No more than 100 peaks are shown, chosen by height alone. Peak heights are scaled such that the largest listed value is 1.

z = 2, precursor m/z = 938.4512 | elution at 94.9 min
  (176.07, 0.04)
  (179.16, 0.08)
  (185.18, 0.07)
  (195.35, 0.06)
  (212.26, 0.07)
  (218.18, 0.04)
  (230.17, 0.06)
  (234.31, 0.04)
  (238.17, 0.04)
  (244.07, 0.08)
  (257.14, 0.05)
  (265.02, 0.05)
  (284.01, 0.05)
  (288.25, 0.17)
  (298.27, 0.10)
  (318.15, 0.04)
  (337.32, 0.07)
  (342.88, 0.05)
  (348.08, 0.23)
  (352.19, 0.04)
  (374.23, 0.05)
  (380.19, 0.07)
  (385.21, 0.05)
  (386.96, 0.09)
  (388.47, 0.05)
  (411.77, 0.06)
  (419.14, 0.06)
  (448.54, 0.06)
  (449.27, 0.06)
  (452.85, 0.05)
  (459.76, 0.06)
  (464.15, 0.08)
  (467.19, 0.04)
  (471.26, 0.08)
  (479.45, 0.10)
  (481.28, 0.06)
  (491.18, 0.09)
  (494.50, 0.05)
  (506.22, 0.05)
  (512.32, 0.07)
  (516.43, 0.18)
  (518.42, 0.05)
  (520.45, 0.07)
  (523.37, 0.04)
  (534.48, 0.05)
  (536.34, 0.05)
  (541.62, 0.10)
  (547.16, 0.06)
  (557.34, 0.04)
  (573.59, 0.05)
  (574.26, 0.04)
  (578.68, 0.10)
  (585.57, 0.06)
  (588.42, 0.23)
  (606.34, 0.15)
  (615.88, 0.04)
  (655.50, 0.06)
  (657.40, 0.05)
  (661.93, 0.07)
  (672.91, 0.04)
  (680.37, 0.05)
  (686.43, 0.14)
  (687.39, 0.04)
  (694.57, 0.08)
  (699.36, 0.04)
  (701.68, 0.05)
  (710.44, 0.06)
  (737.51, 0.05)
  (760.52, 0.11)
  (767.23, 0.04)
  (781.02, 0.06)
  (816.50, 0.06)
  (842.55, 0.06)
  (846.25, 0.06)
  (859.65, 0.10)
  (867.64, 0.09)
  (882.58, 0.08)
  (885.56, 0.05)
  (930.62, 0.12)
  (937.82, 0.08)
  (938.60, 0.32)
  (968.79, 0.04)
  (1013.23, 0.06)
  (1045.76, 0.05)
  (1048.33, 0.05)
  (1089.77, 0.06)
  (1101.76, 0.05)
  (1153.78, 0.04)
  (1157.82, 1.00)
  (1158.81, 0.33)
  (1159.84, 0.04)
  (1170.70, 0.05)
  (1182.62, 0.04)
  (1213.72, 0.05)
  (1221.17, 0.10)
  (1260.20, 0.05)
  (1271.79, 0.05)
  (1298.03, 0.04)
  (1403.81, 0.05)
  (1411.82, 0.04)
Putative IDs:
- [Gln->pyro-Glu]-QETYTIPNSVEDVEIR | high, 95%
Mods: cyclisation to pyroglutamate on the N-terminus; Formula: C81H126N20O31; Precursor mass error: -1.0 ppm; From protein: DNA-directed RNA polymerase subunit beta' (rpoC, Q9RVW0); Location: 165-180; Species: Deinococcus radiodurans; Residues whose order the peaks leave open: Q1-Y4, E11-D12, V13-E14, I15-R16
Ions assigned:
y2+: 288.25
y4+: 516.43
b5-H2O+: 588.42
b5+: 606.34
y12++: 686.43
y6+: 760.52
b7+: 816.50
y7-NH3+: 842.55
y7+: 859.65
b8+: 930.62
y10+: 1157.82
y10+ 13C: 1158.81

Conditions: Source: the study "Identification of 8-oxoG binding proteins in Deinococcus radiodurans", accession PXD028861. The sample was obtained from Deinococcus radiodurans R1 = ATCC 13939 = DSM 20539. Sample details: strain: R1 (ATCC 13939); material: whole-cell lysate; genotype: wild type; treatment: 8-oxoG-modified RNA bait; medium: TGY; time: harvested at OD600 0.8; extract: RNA affinity pull-down eluate. The proteins were cleaved with trypsin. Fragmentation used: HCD. The fragment scans are low resolution (about ±0.5 m/z).